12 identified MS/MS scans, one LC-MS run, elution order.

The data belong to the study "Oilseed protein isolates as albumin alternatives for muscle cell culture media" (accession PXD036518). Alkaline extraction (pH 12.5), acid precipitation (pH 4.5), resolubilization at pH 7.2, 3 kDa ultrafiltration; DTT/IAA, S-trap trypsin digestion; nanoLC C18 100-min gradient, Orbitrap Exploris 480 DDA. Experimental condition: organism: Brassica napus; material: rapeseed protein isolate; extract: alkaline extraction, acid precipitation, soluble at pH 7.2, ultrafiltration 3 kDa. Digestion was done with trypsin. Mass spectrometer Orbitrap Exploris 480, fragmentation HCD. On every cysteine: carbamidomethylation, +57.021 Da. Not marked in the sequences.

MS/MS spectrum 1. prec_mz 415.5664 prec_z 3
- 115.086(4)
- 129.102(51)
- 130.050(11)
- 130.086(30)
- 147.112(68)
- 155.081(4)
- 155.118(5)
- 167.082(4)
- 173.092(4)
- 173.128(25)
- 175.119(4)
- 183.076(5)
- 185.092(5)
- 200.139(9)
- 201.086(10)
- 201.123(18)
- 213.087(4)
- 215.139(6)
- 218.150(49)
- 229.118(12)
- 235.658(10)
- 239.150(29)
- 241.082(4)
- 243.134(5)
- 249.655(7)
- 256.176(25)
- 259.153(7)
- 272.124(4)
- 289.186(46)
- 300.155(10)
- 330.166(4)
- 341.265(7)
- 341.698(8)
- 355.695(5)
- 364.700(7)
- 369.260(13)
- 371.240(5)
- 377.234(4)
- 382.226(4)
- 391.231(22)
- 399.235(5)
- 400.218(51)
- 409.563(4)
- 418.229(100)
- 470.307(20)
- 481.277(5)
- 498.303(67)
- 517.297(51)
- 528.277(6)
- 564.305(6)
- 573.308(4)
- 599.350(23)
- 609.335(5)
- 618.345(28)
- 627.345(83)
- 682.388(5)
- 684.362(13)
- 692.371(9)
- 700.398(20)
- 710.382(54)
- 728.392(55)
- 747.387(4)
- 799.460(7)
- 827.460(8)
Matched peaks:
- 129.102: y1-H2O
- 130.086: y1-NH3
- 147.112: y1
- 173.092: internal-EA-CO
- 183.076: internal-EA-H2O
- 200.139: y2-H2O
- 201.086: internal-EA
- 201.123: y2-NH3
- 215.139: internal-LE-CO
- 218.150: y2
- 229.118: internal-VE
- 239.150: b2-NH3
- 243.134: internal-LE
- 249.655: b4++
- 256.176: b2
- 259.153: y5++
- 272.124: internal-EAA
- 289.186: y3
- 300.155: internal-VEA
- 330.166: internal-ETV
- 341.265: a3
- 355.695: b6-H2O++
- 364.700: b6++
- 369.260: b3
- 399.235: internal-RLE
- 400.218: y4-H2O
- 409.563: p-H2O+++
- 418.229: y4
- 470.307: a4
- 481.277: b4-NH3
- 498.303: b4
- 517.297: y5
- 528.277: internal-RLEE
- 564.305: y10-H2O++
- 573.308: y10++
- 599.350: a5
- 609.335: b5-H2O
- 618.345: y6
- 627.345: b5
- 700.398: a6
- 710.382: b6-H2O
- 728.392: b6
- 747.387: y7
- 799.460: a7
- 827.460: b7
Top candidate: VRLEETVEAAK (secure)
PTMs: none
Intensity explained: 87%

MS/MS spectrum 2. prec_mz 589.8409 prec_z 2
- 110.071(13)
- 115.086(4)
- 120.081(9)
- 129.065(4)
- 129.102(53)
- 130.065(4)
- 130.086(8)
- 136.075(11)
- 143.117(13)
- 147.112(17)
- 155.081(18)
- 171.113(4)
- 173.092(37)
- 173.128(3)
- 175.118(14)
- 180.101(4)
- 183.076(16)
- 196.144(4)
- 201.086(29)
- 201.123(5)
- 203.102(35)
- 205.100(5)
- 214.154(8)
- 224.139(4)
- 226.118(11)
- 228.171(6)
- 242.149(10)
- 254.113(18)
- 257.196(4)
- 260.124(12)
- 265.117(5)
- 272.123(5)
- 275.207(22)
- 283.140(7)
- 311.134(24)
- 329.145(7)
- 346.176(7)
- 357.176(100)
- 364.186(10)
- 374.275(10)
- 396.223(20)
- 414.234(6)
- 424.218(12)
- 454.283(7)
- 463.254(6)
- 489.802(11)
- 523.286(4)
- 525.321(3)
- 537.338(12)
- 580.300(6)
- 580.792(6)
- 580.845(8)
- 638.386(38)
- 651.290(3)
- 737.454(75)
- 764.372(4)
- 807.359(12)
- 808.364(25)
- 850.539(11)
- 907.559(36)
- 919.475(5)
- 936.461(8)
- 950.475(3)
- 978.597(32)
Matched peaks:
- 129.065: internal-AG
- 129.102: y1-H2O
- 130.086: y1-NH3
- 136.075: imm. Y
- 143.117: internal-GI-CO
- 147.112: y1
- 171.113: internal-GI
- 173.092: a2
- 173.128: internal-VT-CO
- 183.076: b2-H2O
- 201.086: b2
- 201.123: internal-VT
- 228.171: internal-VK
- 242.149: internal-AGI
- 254.113: b3-H2O
- 257.196: y2-H2O
- 265.117: internal-TY
- 272.123: b3
- 275.207: y2
- 311.134: b4-H2O
- 329.145: b4
- 346.176: internal-VTY-H2O
- 364.186: internal-VTY
- 374.275: y3
- 424.218: b5-H2O
- 454.283: y8++
- 463.254: internal-VTYV
- 489.802: y9++
- 523.286: b6-H2O
- 525.321: y10++
- 537.338: y4
- 638.386: y5
- 737.454: y6
- 850.539: y7
- 907.559: y8
- 978.597: y9
Top candidate: EAAGIVTYVKK (secure)
PTMs: none
Intensity explained: 61%

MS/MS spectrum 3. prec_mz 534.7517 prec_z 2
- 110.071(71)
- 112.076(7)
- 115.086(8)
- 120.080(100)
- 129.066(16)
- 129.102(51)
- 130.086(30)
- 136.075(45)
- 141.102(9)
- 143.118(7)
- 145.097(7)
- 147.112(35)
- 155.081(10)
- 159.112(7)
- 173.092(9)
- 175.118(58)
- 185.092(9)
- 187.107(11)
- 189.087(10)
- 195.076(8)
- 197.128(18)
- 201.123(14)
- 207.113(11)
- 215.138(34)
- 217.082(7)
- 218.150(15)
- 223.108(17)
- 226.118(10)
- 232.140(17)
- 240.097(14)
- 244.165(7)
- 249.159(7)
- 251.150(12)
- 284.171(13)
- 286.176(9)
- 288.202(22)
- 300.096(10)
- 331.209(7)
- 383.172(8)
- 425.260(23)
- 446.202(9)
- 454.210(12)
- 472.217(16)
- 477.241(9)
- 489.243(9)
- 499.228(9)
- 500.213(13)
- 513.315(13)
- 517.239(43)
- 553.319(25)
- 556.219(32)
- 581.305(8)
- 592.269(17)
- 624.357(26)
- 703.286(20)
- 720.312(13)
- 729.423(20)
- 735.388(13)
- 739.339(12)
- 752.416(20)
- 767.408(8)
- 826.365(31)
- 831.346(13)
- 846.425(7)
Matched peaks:
- 120.080: imm. F
- 175.118: y1
- 215.138: a2
- 477.241: b4
- 592.269: b5
- 703.286: b6-NH3
- 720.312: b6
- 739.339: y6
- 826.365: y7
Top candidate: EISFDQSSR (secure)
PTMs: none
Intensity explained: 25%

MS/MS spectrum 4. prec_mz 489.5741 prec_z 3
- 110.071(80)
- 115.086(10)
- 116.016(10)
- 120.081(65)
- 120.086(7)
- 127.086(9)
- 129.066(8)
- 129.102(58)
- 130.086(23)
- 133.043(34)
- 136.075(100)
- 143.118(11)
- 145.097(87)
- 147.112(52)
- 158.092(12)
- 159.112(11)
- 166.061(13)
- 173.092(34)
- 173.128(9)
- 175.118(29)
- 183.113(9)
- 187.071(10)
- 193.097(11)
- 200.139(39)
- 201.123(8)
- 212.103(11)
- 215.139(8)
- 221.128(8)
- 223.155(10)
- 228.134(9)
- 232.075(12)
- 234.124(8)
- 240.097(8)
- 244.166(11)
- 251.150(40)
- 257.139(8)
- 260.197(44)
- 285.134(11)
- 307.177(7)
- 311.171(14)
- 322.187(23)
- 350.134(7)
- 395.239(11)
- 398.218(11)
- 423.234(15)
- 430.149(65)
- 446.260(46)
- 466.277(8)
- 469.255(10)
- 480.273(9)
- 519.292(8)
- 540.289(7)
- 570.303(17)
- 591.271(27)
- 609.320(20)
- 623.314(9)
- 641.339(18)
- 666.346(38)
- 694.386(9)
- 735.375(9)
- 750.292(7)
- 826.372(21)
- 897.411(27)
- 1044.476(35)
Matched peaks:
- 110.071: imm. H
- 120.081: imm. F
- 129.102: y1-H2O
- 130.086: y1-NH3
- 133.043: imm. C(cam)
- 136.075: imm. Y
- 145.097: a2
- 147.112: y1
- 173.092: b2
- 187.071: internal-GE
- 223.155: internal-LH-CO
- 232.075: internal-AC
- 251.150: internal-LH
- 257.139: internal-HF-CO
- 260.197: y2
- 285.134: internal-HF
- 322.187: internal-ALH
- 350.134: internal-YGE
- 395.239: a4
- 398.218: internal-LHF
- 423.234: b4
- 446.260: y4
- 469.255: internal-ALHF
- 570.303: b5
- 591.271: y10++
- 609.320: y5
- 641.339: b6
- 666.346: y6
- 826.372: y7
- 897.411: y8
- 1044.476: y9
Top candidate: TALHFACGYGELK (secure)
PTMs: only the fixed ones
Intensity explained: 71%

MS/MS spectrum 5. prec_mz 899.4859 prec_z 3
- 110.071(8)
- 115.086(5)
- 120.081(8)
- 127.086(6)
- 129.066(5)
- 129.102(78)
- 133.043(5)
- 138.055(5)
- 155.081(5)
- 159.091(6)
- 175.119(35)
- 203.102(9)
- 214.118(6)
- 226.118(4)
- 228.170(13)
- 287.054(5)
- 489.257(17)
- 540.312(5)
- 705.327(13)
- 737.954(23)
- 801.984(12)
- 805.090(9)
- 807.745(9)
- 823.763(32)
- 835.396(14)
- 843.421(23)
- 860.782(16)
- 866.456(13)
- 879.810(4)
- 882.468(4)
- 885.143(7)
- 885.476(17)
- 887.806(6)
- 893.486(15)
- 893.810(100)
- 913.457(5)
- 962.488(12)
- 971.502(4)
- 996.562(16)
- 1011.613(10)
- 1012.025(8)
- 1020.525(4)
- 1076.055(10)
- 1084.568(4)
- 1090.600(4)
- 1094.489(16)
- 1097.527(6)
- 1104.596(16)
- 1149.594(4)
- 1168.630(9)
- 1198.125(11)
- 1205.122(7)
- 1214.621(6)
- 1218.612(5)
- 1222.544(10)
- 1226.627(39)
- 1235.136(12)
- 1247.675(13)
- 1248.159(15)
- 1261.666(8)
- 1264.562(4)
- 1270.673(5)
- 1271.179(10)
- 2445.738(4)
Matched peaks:
- 120.081: imm. F
- 127.086: internal-GP-CO
- 155.081: internal-GP
- 159.091: imm. W
- 175.119: y1
- 226.118: internal-QP
- 228.170: b2
- 489.257: y3
- 705.327: y5
- 737.954: b13++
- 801.984: b14++
- 823.763: y20+++
- 843.421: y13++
- 866.456: y21+++
- 893.486: p-H2O+++
- 893.810: p-NH3+++
- 962.488: y15-NH3++
- 996.562: b17++
- 1011.613: b9
- 1012.025: y16-NH3++
- 1076.055: y17-NH3++
- 1084.568: y17++
- 1094.489: y8
- 1104.596: b19++
- 1149.594: y18-NH3++
- 1168.630: b20++
- 1198.125: y19-NH3++
- 1222.544: y9
- 1226.627: y20-NH3++
- 1235.136: y20++
- 1261.666: b21++
Top candidate: VKGPFQVVRPPLRQPYESEQWR (probable)
PTMs: none
Intensity explained: 62%

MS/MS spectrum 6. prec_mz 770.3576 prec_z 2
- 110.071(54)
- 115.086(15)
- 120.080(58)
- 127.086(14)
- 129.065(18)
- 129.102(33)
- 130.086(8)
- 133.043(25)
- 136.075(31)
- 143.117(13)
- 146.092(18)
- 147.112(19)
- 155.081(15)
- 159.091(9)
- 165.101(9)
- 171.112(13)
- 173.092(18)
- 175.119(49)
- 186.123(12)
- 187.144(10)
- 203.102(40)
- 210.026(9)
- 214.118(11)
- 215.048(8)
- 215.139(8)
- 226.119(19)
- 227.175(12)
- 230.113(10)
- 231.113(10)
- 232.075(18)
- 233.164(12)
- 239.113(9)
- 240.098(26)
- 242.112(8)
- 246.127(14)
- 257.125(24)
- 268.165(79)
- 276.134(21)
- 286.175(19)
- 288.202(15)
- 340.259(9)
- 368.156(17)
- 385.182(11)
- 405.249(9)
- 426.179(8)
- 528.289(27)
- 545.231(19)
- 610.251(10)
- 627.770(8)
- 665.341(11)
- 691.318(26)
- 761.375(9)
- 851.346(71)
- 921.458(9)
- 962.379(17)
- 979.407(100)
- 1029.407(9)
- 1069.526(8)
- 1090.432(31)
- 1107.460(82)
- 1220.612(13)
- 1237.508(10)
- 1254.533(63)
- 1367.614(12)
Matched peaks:
- 120.080: imm. F
- 133.043: imm. C(cam)
- 155.081: b2-H2O
- 173.092: b2
- 175.119: y1
- 187.144: internal-TL-CO
- 215.139: internal-TL
- 257.125: internal-QQ
- 268.165: b3-H2O
- 276.134: internal-FQ
- 286.175: b3
- 288.202: y2
- 426.179: y6++
- 545.231: y8-H2O++
- 627.770: y9++
- 691.318: y5
- 851.346: y6
- 962.379: y7-NH3
- 979.407: y7
- 1090.432: y8-NH3
- 1107.460: y8
- 1237.508: y9-NH3
- 1254.533: y9
- 1367.614: y10
Top candidate: ATLFQQCCNELR (secure)
PTMs: only the fixed ones
Intensity explained: 56%

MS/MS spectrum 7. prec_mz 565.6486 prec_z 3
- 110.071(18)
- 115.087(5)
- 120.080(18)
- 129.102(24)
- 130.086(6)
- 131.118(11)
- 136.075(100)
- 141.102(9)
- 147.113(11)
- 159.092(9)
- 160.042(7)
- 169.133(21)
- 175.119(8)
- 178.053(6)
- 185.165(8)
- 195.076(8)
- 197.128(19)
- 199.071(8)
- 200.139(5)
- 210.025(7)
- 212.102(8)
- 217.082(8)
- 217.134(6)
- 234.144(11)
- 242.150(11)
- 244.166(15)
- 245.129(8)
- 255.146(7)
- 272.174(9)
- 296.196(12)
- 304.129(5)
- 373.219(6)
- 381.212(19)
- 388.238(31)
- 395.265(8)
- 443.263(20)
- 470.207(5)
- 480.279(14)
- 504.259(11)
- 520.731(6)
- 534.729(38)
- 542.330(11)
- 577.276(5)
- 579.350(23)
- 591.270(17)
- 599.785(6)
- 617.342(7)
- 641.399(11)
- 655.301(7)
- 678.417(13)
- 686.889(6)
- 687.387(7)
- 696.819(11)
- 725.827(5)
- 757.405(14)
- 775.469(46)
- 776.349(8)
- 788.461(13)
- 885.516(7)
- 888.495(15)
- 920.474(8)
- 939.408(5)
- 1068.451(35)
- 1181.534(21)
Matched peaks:
- 120.080: imm. F
- 129.102: y1-H2O
- 130.086: y1-NH3
- 136.075: imm. Y
- 147.113: y1
- 200.139: b2
- 234.144: y2
- 296.196: internal-PVV
- 381.212: y3
- 388.238: y7++
- 395.265: internal-PVVV
- 480.279: y4
- 542.330: internal-PVVVF
- 579.350: y5
- 678.417: y6
- 757.405: b7
- 775.469: y7
- 920.474: b8
Top candidate: AKEIVSEYPVVVFSK (secure)
PTMs: none
Intensity explained: 43%

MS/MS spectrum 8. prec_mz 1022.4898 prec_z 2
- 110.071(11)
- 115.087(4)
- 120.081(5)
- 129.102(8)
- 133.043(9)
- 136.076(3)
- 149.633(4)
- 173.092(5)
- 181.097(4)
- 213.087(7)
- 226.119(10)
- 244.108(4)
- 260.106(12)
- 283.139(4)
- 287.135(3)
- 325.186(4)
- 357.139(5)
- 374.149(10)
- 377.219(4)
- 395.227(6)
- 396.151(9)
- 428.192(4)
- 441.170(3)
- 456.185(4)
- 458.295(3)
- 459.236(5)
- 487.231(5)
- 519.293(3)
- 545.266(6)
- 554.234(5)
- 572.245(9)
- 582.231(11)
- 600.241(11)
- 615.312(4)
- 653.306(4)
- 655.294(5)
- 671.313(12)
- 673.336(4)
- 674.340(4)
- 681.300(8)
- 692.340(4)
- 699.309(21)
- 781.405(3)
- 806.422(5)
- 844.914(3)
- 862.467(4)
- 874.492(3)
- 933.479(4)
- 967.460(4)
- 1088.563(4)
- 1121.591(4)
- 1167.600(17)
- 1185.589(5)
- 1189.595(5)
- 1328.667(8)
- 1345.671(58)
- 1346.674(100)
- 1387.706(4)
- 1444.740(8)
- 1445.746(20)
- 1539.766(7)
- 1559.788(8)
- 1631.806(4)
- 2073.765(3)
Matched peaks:
- 110.071: imm. H
- 120.081: imm. F
- 129.102: y1-H2O
- 357.139: b4
- 396.151: b5-H2O
- 456.185: internal-PDGW
- 545.266: y5
- 572.245: a6
- 582.231: b6-H2O
- 600.241: b6
- 671.313: a7
- 673.336: y12++
- 681.300: b7-H2O
- 692.340: y6
- 699.309: b7
- 933.479: y8
- 1345.671: y12
- 1444.740: y13
Top candidate: SGPDGWVPESVQIFSHSSK (probable)
PTMs: none
Intensity explained: 36%

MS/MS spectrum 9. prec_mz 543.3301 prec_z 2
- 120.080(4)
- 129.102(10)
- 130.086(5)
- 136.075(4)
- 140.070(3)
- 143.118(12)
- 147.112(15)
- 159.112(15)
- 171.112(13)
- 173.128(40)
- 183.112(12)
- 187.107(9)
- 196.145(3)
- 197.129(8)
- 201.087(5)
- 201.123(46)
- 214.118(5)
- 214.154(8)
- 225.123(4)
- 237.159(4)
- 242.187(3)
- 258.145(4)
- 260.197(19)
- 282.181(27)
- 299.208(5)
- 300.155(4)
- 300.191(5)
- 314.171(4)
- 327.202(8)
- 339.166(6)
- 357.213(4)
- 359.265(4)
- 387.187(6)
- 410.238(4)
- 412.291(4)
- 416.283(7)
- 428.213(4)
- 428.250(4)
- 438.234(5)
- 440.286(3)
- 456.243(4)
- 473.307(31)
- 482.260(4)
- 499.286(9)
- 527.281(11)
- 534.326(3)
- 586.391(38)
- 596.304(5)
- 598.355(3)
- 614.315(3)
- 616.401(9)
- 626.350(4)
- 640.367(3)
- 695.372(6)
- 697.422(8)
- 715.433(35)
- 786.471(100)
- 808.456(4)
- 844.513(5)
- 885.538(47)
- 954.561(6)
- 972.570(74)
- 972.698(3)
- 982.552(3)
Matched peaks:
- 129.102: y1-H2O
- 130.086: y1-NH3
- 143.118: internal-VA-CO
- 147.112: y1
- 159.112: internal-SV-CO
- 171.112: internal-VA
- 173.128: a2
- 183.112: b2-H2O
- 187.107: internal-SV
- 201.087: internal-AE
- 201.123: b2
- 214.118: internal-GGV
- 237.159: y5++
- 242.187: y2-H2O
- 258.145: internal-SVA
- 260.197: y2
- 282.181: b3-H2O
- 300.155: internal-VAE
- 300.191: b3
- 314.171: internal-AEL
- 327.202: internal-LGGV
- 359.265: y3
- 387.187: internal-SVAE
- 416.283: y4
- 473.307: y5
- 482.260: b5-H2O
- 534.326: p-H2O++
- 586.391: y6
- 697.422: y7-H2O
- 715.433: y7
- 786.471: y8
- 808.456: b9-H2O
- 885.538: y9
- 954.561: y10-H2O
- 972.570: y10
Top candidate: ISVAELGGVLK (secure)
PTMs: none
Intensity explained: 82%

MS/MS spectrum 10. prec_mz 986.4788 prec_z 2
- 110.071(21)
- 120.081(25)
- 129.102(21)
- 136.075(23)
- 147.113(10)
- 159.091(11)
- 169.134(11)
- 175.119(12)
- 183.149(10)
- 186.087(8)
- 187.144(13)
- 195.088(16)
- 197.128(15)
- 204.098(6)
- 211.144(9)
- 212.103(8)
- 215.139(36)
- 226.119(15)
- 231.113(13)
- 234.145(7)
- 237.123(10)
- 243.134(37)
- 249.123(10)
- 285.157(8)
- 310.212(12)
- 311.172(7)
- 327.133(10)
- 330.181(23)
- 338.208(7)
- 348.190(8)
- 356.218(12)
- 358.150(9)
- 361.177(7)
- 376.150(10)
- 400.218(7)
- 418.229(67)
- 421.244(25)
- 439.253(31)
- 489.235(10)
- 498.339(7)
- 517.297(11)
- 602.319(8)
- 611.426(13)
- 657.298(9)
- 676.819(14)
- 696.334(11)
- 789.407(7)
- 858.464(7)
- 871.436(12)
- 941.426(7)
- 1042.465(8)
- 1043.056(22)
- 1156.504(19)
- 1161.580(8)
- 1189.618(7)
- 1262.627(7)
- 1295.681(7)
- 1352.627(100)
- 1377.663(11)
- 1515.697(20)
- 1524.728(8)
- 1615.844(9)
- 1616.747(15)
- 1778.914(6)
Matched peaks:
- 120.081: imm. F
- 129.102: y1-H2O
- 136.075: imm. Y
- 147.113: y1
- 159.091: imm. W
- 169.134: internal-PV-CO
- 197.128: internal-PV
- 215.139: a2
- 243.134: b2
- 311.172: internal-PVN
- 338.208: b3-H2O
- 356.218: b3
- 439.253: b4-H2O
- 602.319: b5-H2O
- 657.298: internal-PVNTNM
- 676.819: y11++
- 696.334: y5
- 941.426: y7
- 1042.465: y8
- 1156.504: y9
- 1352.627: y11
- 1515.697: y12
- 1616.747: y13
Top candidate: ELITYPVNTNMSEFWK (secure)
PTMs: none
Intensity explained: 48%
Likely co-fragmented peptide: FTVVFDTGSSNLWVPSSK/2 at m/z 986.00, with y2 234.145, b2 249.123, b3 348.190, y4 418.229, y5 517.297, y13 1377.663, y14 1524.728

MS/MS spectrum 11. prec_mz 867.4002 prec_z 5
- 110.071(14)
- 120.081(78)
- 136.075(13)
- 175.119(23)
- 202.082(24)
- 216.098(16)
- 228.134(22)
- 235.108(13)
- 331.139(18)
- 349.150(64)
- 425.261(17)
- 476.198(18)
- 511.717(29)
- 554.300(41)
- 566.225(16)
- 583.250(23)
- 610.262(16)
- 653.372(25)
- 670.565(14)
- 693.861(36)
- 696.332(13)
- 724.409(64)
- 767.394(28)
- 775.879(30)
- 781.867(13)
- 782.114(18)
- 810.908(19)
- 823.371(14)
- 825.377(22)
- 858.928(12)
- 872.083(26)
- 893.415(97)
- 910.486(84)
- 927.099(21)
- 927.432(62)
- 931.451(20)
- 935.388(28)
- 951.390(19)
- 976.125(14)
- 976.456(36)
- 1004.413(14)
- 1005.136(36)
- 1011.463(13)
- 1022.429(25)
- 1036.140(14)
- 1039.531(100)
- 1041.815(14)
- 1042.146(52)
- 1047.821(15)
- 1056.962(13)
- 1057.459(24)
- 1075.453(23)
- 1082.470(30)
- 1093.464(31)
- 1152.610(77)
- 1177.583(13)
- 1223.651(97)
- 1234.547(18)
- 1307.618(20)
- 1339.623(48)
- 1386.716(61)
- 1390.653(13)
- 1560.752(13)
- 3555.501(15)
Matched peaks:
- 110.071: imm. H
- 120.081: imm. F
- 136.075: imm. Y
- 175.119: y1
- 610.262: y9++
- 823.371: y19+++
- 893.415: y21+++
- 927.099: y22+++
- 927.432: y22+++ 13C
- 935.388: y7
- 951.390: b10
- 976.125: y23+++
- 976.456: y23+++ 13C
- 1004.413: b11-H2O
- 1005.136: y24+++
- 1022.429: b11
- 1047.821: y25+++
- 1056.962: y16++
- 1057.459: y16++ 13C
- 1075.453: b12-H2O
- 1093.464: b12
- 1234.547: y19++
- 1307.618: y21-CH4SO++
- 1339.623: y21++
Top candidate: MGTSMVDSAAAAVQSFTPINQIHQHLCAFHFYAYDM[+15.9949]TR (probable)
PTMs: oxidation on M36
Intensity explained: 36%
Likely co-fragmented peptide: NSFYALEWAVEHLR/2 at m/z 867.93, with b2 202.082, b3 349.150, y3 425.261, y4 554.300, b5 583.250, y5 653.372, b6 696.332, y6 724.409, b7 825.377, y7 910.486, y8 1039.531, y9 1152.610, y10 1223.651, y11 1386.716, b13 1560.752

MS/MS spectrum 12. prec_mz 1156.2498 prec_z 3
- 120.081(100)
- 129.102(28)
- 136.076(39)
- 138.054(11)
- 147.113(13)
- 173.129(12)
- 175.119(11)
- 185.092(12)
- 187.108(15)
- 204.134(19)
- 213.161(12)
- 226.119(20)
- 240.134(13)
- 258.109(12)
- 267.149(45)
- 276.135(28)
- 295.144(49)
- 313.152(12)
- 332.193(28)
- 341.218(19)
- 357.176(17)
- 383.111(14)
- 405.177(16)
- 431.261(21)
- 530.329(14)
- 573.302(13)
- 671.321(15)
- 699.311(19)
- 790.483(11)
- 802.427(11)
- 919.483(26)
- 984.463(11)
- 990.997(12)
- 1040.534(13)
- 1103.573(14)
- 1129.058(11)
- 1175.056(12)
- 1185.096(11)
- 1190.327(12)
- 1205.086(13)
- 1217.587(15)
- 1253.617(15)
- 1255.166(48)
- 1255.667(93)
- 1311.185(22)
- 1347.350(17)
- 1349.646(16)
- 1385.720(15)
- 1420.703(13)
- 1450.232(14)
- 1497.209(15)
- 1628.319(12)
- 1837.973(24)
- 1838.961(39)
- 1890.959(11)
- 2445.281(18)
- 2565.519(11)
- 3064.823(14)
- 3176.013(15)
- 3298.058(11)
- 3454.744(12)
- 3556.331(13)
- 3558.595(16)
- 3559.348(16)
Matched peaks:
- 120.081: imm. F
- 129.102: y1-H2O
- 136.076: imm. Y
- 147.113: y1
- 187.108: y2-NH3
- 204.134: y2
- 267.149: a2
- 295.144: b2
- 313.152: internal-PNT
- 332.193: y3
- 405.177: internal-FQE
- 431.261: y4
- 530.329: y5
- 573.302: internal-PNTFL
- 671.321: a5
- 699.311: b5
- 790.483: y7
- 802.427: y14++
- 919.483: y16++
- 1255.166: y22++
- 1255.667: y22++ 13C
- 1837.973: y16
- 1838.961: y16 13C
Top candidate: FFFQEMQPNTFLVPHHLDADYVFLVVQGK (probable)
PTMs: none
Intensity explained: 55%